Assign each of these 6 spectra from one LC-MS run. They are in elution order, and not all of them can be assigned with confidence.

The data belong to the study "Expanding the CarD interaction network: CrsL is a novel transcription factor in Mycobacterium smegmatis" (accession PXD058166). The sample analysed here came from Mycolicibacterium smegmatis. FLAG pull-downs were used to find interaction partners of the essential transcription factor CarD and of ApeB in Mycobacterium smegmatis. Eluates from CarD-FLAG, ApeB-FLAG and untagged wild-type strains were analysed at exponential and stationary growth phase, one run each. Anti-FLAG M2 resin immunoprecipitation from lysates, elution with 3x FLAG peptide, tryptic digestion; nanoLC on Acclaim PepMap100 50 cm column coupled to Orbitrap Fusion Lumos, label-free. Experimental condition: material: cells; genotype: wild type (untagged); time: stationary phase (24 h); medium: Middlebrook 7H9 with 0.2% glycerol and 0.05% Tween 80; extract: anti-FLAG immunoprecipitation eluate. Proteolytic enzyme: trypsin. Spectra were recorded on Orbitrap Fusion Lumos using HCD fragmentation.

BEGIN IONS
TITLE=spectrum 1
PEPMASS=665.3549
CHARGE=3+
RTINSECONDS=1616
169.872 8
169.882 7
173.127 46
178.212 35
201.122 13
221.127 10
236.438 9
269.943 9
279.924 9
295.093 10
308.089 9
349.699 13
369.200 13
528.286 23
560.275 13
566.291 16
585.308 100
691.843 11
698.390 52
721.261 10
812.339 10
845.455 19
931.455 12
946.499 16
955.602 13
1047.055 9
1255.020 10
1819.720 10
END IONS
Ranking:
#1 TVPKPAPGDGQTFLGPQQR: 0.90
Chemical formula: C88H140N26O27
Monoisotopic mass: 1993.0381 Da
Mass error: +2.4 ppm
Peaks accounted for:
mz,ion
585.308,y5+
698.390,y6+
173.127,a2+
528.286,y4+
845.455,y7+
566.291,y10++
946.499,y8+
201.122,b2+
349.699,y6++
691.843,y13-H2O++

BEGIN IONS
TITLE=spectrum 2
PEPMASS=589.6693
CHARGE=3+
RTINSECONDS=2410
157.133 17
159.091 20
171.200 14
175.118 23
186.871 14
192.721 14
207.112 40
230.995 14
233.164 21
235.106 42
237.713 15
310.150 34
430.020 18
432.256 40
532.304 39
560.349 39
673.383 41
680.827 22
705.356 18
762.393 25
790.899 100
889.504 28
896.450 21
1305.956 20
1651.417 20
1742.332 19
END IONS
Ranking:
#1 ATHIVVWATLDKSLGR: 0.90
Chemical formula: C80H131N23O22
Monoisotopic mass: 1765.9839 Da
Mass error: +1.2 ppm
Peaks accounted for:
mz,ion
432.256,y4+
560.349,y5+
532.304,y14+++
310.150,b3+
889.504,y8+
175.118,y1+
159.091,immonium W

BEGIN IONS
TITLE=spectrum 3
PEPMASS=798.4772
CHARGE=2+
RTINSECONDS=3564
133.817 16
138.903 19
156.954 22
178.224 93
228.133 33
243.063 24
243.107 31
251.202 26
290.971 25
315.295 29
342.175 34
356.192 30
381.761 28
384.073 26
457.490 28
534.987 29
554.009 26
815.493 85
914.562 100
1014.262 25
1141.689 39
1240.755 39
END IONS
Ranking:
#1 INGAVQVVGGLLLASGK: 0.90
Chemical formula: C71H126N20O21
Monoisotopic mass: 1594.9406 Da
Mass error: -0.5 ppm
Peaks accounted for:
mz,ion
914.562,y10+
815.493,y9+
1240.755,y13+
1141.689,y12+
342.175,internal-NGAV
228.133,b2+
243.107,internal-NGA
356.192,b4+

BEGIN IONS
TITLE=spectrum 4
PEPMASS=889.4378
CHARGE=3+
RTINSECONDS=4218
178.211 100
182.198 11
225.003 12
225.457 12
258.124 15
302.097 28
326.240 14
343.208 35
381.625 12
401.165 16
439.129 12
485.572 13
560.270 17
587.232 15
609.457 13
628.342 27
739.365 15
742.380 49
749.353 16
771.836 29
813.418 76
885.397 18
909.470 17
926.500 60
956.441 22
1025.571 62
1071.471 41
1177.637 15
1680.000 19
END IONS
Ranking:
#1 WAGQVDDLADVDADAVVIANGIDAPR: 0.90
Chemical formula: C115H180N32O41
Monoisotopic mass: 2665.2984 Da
Mass error: -2.5 ppm
Peaks accounted for:
mz,ion
813.418,y8+
1025.571,y10+
926.500,y9+
742.380,y7+
1071.471,b10+
343.208,y3+
302.097,internal-DAD
628.342,y6+
956.441,b9+
885.397,b8+
909.470,y9-NH3+
401.165,internal-ADVD
258.124,b2+

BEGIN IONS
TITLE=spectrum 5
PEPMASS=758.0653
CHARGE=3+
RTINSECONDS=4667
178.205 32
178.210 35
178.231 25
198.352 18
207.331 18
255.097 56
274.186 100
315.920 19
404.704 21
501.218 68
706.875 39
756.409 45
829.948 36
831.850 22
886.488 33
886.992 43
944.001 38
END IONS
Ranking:
#1 (ac)-TELDLFVSPLGRVEGDLDVR: 0.90
Chemical formula: C100H162N26O34
Monoisotopic mass: 2271.1747 Da
Mass error: -0.3 ppm
Peaks accounted for:
mz,ion
274.186,y2+
501.218,b4+
255.097,b2-H2O+
756.409,y14++
886.992,y16++ 13C
706.875,y13++
944.001,y17++
829.948,y15++
886.488,y16++

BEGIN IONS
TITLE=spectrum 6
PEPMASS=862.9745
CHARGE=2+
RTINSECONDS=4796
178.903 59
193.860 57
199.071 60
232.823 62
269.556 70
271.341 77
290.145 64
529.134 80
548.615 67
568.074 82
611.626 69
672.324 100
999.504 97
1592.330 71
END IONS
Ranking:
#1 ATLIDVIDVLAPVDDR: 0.60
Peaks accounted for:
mz,ion
672.324,y6+
999.504,y9+
290.145,y2+